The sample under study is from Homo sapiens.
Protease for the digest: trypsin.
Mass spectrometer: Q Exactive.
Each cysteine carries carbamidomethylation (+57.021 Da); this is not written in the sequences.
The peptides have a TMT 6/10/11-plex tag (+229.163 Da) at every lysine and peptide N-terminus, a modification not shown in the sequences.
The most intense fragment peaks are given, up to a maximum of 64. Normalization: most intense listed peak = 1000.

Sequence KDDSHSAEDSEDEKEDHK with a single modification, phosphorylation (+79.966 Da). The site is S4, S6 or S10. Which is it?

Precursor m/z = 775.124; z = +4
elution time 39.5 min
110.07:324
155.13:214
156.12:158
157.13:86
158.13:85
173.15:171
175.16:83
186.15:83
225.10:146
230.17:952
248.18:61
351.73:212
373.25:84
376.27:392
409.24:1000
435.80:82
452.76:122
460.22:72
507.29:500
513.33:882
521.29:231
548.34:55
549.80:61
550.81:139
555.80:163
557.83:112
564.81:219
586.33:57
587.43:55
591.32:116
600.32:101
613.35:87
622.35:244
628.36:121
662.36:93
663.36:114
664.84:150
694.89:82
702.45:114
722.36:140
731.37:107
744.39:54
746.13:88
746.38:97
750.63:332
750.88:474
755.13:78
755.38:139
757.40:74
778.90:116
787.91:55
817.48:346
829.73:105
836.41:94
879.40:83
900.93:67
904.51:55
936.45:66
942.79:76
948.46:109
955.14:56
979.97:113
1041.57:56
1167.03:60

Site assignment: S10 (KDDSHSAEDS[Phospho]EDEKEDHK). Judged by b6++ at 564.81, b8++ at 664.84 and b9++ at 722.36, the fit is to S10 and not to S6. Looking at b5++ at 521.29, b6++ at 564.81 and b8++ at 664.84, the match is with S10, not with S4.

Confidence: very strong, 99%
Ion assignments:
ion	m/z
imm(H)	110.07
internal SH	225.10
tag ion	230.17
b2++	351.73
y1	376.27
b3++	409.24
b4++	452.76
y2	513.33
b5++	521.29
b6-H2O++	555.80
y5++	557.83
b6++	564.81
b1	587.43
b7-H2O++	591.32
b7++	600.32
y6-H2O++	613.35
y6++	622.35
y3	628.36
b8++	664.84
b2	702.45
b9++	722.36
internal EDEK	731.37
y8++	744.39
p-H3PO4++++	750.63
p-H3PO4++++ iso1	750.88
y4	757.40
y9-H3PO4++	778.90
b3	817.48
y10-H3PO4++	836.41
y11-H3PO4++	900.93
b4	904.51
y12-H3PO4++	936.45
y13-H3PO4++	979.97
b5	1041.57